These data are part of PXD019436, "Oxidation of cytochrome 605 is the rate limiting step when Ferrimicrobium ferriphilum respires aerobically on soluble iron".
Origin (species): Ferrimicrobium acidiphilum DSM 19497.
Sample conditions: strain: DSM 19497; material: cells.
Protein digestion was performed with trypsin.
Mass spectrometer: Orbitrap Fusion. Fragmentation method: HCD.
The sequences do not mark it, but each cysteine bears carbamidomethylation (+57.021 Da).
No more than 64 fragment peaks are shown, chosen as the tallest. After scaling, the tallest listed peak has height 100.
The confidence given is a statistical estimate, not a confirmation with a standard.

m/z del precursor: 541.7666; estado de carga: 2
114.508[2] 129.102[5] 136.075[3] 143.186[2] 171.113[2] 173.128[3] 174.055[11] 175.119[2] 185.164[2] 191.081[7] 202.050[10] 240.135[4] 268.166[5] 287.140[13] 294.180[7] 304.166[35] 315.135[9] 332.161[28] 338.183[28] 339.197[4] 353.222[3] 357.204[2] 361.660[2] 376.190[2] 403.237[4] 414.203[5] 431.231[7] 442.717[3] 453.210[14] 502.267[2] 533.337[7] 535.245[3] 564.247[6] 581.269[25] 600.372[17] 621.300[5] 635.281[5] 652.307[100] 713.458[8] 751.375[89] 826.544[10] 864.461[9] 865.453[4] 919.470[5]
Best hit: W(diox)LVAQDYR
Estimated probability: 90%
Runners-up: none
Modifications: dioxidation on W1
Chemical formula: C49H71N13O15
Explained intensity: 72%
Backbone bonds with an ion: 7 of 7
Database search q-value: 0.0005
Protein's organism: Ferrimicrobium acidiphilum
Residues the ladder does not order: none
Peak identities:
136.075 imm Y
171.113 VA internal
175.119 y1
191.081 a1
304.166 a2
332.161 b2
338.183 y2
376.190 y6++
403.237 a3
414.203 VAQD internal
431.231 b3
453.210 y3
502.267 b4
564.247 y4-NH3
581.269 y4
635.281 y5-NH3
652.307 y5
751.375 y6
864.461 y7